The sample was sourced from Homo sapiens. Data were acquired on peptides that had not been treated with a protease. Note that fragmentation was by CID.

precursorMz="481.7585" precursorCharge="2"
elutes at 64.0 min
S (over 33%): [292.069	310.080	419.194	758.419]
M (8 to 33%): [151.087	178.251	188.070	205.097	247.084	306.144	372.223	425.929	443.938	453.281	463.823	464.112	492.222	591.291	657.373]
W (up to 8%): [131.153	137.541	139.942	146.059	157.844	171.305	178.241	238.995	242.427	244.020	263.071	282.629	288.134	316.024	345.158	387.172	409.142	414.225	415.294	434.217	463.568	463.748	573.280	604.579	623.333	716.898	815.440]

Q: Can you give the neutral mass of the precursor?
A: That works out to 961.502 Da: (m/z − 1.00728) × 2.

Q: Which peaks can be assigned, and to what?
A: y1 = 205.097 | y2-H2O = 288.134 | y2 = 306.144 | b4 = 372.223 | b5-H2O = 453.281 | y3 = 492.222 | y4-H2O = 573.280 | y4 = 591.291 | b6 = 657.373 | b7 = 758.419

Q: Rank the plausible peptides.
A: {"KSGVVWTW": 0.99}

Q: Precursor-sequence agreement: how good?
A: The theoretical value, m/z 481.7584, yields a relative error of +0.3 ppm.